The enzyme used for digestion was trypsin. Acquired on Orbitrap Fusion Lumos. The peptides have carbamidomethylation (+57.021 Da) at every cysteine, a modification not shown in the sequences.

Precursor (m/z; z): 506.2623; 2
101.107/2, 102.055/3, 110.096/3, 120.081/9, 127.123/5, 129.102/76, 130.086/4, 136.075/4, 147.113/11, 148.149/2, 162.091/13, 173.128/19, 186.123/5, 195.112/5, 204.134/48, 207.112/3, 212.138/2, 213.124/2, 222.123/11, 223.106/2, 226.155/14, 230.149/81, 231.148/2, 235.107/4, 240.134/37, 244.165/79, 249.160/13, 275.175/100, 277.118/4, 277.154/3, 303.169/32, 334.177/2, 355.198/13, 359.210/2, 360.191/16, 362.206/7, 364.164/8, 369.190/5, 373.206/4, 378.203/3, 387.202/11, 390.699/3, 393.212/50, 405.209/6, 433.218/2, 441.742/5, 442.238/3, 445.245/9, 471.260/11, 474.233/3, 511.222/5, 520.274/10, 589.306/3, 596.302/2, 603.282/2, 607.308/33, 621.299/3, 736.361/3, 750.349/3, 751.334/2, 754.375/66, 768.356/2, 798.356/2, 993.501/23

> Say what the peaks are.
{"147.11": "y1 +K", "244.17": "y2 +P", "373.21": "y3 +E", "520.27": "y4 +F", "607.31": "y5 +S", "754.38": "y6 +F", "441.74": "y7(2+) +K", "405.21": "b3 +EKF", "768.36": "b6 +SFE", "129.10": "y1-18", "130.09": "y1-17", "226.16": "y2-18", "355.20": "y3-18", "736.36": "y6-18", "240.13": "b2-18", "387.20": "b3-18", "474.23": "b4-18", "621.30": "b5-18", "750.35": "b6-18", "751.33": "b6-17", "102.06": "a1", "230.15": "a2", "207.11": "int FS-28", "235.11": "int FS", "277.12": "int FE", "101.11": "imm(K)", "120.08": "imm(F)"}

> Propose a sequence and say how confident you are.
EKFSFEPK
Conf.: near certain
Other contenders: none

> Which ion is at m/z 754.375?
m/z 754.375 is identified as y6, representing the last 6 residues (FSFEPK), charge 1+.

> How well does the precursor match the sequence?
The m/z calculates to 506.2609, so the error is +2.7 ppm.

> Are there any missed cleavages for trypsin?
1: after K2.